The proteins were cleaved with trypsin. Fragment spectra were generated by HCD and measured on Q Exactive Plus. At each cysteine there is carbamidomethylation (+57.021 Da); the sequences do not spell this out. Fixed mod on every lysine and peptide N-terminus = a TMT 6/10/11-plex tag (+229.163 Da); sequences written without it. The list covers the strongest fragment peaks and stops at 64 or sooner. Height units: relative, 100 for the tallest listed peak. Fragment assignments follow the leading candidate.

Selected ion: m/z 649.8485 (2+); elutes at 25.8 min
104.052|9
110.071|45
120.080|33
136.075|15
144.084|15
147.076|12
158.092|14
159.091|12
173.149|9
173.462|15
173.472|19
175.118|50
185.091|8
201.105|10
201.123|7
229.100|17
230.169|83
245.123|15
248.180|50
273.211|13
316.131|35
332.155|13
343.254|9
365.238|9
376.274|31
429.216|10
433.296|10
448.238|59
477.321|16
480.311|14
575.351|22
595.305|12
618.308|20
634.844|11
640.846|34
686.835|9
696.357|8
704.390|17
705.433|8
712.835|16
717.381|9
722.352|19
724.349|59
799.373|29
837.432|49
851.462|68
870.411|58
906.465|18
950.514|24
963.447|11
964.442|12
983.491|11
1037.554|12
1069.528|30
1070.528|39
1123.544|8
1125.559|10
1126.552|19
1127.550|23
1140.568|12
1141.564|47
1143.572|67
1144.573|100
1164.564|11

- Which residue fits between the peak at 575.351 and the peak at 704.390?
  The gap comes to 129.039. The residue that fits is glutamate (E), residue mass 129.043.

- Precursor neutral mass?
  The value is 1297.682 Da, the product of (m/z − 1.00728) and 2.

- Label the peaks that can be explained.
  * 175.118 = y1
* 575.351 = y5
* 704.390 = y6
* 851.462 = y7
* 448.238 = b1
* 595.305 = b2
* 724.349 = b3
* 837.432 = b4
* 950.514 = b5
* 1037.554 = b6
* 158.092 = y1-NH3
* 245.123 = y2-NH3
* 332.155 = y3-NH3
* 696.357 = a3
* 640.846 = prec-H2O^2
* 120.080 = imm F
* 159.091 = imm W
* 230.169 = tag ion

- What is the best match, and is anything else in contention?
  - W(diox)FEILSSR (prob. 0.90)

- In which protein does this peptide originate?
  Phosphoribosylaminoimidazole-succinocarboxamide synthase (CTHT_0064510, G0SEP7, Chaetomium thermophilum), residues 58 to 65.

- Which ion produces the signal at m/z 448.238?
  The peak at m/z 448.238 is b1: the first residue (W), charge 1+.

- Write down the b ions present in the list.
  b1, b2, b3, b4, b5 and b6.

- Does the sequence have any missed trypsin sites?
  No, none.